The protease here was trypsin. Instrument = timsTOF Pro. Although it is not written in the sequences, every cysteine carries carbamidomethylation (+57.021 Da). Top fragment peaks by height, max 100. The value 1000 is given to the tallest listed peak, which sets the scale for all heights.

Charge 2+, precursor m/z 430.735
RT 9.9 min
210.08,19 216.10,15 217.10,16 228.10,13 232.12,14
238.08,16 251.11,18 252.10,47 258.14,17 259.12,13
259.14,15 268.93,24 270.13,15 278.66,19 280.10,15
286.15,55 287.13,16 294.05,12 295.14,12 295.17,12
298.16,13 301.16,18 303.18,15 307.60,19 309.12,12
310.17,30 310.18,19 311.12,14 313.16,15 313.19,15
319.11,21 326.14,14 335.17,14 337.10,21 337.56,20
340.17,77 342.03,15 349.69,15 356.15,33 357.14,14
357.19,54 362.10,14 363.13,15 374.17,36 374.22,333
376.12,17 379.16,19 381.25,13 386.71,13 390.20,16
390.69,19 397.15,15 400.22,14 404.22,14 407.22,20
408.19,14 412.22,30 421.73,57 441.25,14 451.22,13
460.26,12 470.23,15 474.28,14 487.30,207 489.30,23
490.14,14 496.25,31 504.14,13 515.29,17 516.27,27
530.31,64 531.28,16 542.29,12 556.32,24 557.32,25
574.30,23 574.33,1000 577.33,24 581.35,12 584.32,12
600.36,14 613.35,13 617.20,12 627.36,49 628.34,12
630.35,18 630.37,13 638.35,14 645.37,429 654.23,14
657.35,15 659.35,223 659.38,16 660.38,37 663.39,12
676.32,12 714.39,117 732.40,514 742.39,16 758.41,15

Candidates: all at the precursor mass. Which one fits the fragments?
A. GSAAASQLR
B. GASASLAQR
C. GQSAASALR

It is B, GASASLAQR. b and y ion matches: 3 for A, 8 for B and 0 for C.

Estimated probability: 99%
Marked peaks:
ion	m/z
b3	216.10
y5-H2O++	278.66
y2-NH3	286.15
y2	303.18
internal-LAQ	313.19
b5-H2O	356.15
y3-NH3	357.19
b5	374.17
y3	374.22
p-H2O++	421.73
y4	487.30
y5-H2O	556.32
y5	574.33
y6-H2O	627.36
y6-NH3	628.34
y6	645.37
y7-H2O	714.39
y7	732.40